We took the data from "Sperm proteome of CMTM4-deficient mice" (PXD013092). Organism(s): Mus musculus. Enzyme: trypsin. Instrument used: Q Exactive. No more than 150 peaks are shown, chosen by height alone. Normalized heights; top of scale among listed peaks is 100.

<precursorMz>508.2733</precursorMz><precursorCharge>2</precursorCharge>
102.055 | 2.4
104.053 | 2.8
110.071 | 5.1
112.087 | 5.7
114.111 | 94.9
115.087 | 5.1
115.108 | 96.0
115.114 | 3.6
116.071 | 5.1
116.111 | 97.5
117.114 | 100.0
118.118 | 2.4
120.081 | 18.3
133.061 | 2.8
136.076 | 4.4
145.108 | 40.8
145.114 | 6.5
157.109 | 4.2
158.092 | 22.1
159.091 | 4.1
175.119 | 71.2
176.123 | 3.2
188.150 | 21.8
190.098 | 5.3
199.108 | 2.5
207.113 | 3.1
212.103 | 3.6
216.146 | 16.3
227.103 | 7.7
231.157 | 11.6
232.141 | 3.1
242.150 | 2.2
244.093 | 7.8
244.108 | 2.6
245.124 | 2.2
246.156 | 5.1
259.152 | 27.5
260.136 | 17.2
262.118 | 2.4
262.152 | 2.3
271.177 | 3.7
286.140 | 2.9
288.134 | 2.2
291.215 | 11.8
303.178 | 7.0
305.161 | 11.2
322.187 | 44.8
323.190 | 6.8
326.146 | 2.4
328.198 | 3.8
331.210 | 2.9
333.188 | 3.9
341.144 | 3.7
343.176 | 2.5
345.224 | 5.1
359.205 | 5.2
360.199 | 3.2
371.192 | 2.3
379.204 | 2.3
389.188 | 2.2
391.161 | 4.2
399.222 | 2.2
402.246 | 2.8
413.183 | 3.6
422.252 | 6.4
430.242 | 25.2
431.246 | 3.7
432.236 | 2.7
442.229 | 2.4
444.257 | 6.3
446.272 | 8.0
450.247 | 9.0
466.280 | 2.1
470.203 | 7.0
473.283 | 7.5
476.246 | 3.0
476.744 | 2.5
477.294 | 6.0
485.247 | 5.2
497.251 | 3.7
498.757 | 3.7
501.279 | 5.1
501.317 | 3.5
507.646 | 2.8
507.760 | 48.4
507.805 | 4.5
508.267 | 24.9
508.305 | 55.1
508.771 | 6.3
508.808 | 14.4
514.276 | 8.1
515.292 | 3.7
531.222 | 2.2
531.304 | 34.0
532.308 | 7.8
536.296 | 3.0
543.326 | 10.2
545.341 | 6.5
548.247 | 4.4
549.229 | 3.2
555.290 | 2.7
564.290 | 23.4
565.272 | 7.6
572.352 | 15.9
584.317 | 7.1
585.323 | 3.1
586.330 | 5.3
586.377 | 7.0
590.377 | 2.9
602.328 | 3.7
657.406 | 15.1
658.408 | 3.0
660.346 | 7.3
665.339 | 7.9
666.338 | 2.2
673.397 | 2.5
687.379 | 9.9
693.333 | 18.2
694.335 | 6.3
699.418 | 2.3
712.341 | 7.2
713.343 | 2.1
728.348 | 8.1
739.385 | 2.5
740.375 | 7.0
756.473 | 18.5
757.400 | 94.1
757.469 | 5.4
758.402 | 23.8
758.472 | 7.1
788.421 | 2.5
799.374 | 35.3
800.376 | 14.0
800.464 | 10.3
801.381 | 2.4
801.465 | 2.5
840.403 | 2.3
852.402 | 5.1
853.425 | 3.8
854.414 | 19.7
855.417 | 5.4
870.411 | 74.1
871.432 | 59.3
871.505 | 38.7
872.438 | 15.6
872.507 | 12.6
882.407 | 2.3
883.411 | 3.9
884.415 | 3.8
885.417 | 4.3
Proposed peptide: [iTRAQ4plex]-NPEWGLR (prob. 0.99)
Modifications: an iTRAQ 4-plex tag on the N-terminus; Precursor mass error: -4.7 ppm; Matched intensity: 43%; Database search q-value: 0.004; Source protein: Methyltransferase-like 26 (Mettl26, Q9DCS2); Order not fixed by the main ion series: none
Assignments:
175.119 y(1) +R
345.224 y(3) +GL
531.304 y(4) +W
660.346 y(5) +E
757.400 y(6) +P
379.204 y(6)^2+
259.152 b(1) +[iTRAQ4plex]-N
485.247 b(3) +PE
728.348 b(5) +WG
157.109 y(1)-18
158.092 y(1)-17
271.177 y(2)-17
328.198 y(3)-17
514.276 y(4)-17
739.385 y(6)-18
740.375 y(6)-17
231.157 a(1)
413.183 internal PEW
470.203 internal PEWG
102.055 Imm-E
112.087 Imm-R-17
159.091 Imm-W
145.108 cleaved tag
114.111 tag reporter
115.108 tag reporter
115.114 tag reporter
116.111 tag reporter
117.114 tag reporter
118.118 tag reporter iso1
176.123 y(1) iso1
532.308 y(4) iso1
758.402 y(6) iso1